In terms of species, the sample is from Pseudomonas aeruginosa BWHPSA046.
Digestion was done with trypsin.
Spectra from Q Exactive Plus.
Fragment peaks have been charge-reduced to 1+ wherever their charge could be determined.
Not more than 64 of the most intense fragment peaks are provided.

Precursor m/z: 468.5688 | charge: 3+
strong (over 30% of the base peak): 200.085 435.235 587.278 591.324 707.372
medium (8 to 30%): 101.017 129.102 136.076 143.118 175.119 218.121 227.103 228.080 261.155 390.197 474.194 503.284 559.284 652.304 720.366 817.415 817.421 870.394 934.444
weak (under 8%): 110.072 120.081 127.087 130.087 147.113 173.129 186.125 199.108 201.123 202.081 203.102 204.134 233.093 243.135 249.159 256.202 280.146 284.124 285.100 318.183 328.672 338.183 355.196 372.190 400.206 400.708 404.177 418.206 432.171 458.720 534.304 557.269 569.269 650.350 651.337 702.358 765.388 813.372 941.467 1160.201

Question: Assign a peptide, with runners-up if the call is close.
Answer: DRDSLPEGVPYR (confidence 99%)

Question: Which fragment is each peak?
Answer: 136.08 = imm(Y) | 175.12 = y1 | 218.12 = y3++ | 284.12 = PEG internal | 338.18 = y2 | 400.21 = y7-H2O++ | 418.21 = y3-NH3 | 435.24 = y3 | 474.19 = b4 | 534.30 = y4 | 559.28 = a5 | 569.27 = b5-H2O | 587.28 = b5 | 591.32 = y5 | 702.36 = y6-H2O | 720.37 = y6 | 813.37 = b7 | 817.42 = y7 | 870.39 = b8